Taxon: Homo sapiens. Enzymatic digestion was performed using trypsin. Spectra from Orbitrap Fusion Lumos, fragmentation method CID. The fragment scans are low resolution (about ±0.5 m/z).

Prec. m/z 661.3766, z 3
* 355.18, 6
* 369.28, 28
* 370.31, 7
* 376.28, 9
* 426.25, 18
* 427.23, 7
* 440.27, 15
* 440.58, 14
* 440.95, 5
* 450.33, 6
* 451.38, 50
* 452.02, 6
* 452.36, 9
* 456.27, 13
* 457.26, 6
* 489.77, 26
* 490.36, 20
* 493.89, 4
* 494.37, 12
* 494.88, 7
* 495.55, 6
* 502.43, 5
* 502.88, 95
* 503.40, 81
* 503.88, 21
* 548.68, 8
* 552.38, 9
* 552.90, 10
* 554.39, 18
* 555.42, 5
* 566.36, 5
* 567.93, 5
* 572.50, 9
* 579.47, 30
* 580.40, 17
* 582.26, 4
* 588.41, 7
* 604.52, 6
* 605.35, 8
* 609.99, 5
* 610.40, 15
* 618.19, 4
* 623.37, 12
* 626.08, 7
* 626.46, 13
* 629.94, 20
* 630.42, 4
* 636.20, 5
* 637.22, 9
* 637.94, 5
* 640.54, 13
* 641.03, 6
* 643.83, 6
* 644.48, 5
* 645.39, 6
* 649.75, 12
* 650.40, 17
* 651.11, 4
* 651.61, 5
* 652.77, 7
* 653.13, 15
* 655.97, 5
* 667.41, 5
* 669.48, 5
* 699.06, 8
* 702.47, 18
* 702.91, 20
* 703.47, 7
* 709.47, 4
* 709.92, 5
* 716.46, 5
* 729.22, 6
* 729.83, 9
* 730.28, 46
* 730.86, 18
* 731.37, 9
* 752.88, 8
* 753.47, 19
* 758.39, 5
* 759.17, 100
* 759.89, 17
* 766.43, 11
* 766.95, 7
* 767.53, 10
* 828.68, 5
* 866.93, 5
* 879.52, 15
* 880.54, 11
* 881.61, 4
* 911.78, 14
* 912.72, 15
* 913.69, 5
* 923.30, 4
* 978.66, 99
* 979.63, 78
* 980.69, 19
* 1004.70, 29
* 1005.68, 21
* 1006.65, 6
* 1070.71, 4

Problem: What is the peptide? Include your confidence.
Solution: (+304.21)-IDAFQVPQEAQK(+304.21)
Confidence: 0.99

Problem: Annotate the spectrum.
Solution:
978.66,b6
502.88,y6++
979.63,b6 isotope
451.38,y1
579.47,y2
1004.70,y6
489.77,b6++
1005.68,y6 isotope
702.47,b10++
650.40,y3
879.52,b5
766.43,b11++
880.54,b5 isotope
552.38,y7++
604.52,b3

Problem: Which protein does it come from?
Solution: Utrophin (UTRN, P46939), residues 1368 to 1379.